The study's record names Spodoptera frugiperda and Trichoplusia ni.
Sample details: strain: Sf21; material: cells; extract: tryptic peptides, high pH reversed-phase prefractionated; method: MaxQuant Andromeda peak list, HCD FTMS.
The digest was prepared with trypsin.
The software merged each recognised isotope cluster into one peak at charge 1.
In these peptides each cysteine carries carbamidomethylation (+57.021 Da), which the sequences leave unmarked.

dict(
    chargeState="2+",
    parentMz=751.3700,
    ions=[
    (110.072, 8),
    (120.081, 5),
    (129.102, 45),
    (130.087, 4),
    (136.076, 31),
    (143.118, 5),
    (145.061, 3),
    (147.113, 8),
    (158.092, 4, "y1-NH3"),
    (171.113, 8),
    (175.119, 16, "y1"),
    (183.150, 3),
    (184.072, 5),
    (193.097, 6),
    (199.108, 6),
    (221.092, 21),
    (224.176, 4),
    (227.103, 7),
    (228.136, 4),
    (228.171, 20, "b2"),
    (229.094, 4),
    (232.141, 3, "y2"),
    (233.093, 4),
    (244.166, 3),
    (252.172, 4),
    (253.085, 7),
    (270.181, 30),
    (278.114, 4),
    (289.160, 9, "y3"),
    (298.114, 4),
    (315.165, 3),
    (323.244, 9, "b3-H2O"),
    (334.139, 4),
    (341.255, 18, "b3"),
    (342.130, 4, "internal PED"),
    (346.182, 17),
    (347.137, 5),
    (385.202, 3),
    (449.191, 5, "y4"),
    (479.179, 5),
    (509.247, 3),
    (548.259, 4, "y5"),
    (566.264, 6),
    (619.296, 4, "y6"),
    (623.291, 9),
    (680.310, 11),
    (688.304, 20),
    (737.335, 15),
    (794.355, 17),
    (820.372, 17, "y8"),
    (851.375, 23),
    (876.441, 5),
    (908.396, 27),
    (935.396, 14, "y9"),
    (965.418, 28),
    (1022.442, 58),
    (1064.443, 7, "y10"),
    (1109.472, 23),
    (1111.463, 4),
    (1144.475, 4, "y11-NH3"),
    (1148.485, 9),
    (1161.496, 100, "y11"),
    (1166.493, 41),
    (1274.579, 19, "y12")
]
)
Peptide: VKLPEDSNAVCGGR [good]
Monoisotopic mass: 1500.7355 Da; Matched intensity: 31%; Bond coverage: 11 of 13; Specificity: one end was not made by the enzyme